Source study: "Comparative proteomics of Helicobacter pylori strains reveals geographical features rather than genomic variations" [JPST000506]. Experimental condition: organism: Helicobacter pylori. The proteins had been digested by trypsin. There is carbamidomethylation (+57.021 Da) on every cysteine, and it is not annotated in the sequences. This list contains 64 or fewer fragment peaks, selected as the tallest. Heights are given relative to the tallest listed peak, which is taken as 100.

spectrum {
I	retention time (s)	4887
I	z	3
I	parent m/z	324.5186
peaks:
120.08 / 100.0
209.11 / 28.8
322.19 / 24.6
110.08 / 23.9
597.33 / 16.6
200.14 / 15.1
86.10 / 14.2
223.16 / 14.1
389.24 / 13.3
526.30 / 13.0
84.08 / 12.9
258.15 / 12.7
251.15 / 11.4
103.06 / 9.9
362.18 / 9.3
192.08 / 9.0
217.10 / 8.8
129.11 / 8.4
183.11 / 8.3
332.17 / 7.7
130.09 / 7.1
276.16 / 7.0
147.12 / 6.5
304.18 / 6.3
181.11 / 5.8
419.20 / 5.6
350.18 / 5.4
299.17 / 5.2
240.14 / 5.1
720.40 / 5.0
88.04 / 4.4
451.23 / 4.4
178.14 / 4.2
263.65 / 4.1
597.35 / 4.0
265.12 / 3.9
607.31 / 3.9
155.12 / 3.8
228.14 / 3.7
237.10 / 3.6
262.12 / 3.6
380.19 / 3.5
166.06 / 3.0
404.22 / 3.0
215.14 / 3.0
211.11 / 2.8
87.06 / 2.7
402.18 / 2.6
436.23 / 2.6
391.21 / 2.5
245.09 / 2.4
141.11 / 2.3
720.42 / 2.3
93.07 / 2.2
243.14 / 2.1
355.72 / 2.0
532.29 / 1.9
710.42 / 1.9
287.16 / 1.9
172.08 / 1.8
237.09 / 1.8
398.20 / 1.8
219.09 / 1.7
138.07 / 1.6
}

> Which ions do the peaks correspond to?
276.16 = y2+, 389.24 = y3+, 526.30 = y4+, 263.65 = y4++, 597.33 = y5+, 299.17 = y5++, 710.42 = y6+, 355.72 = y6++, 262.12 = b2+, 258.15 = y2-H2O+, 404.22 = y7-NH3++, 245.09 = b2-NH3+

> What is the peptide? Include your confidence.
1) FNLAHIEK [confident, 99%]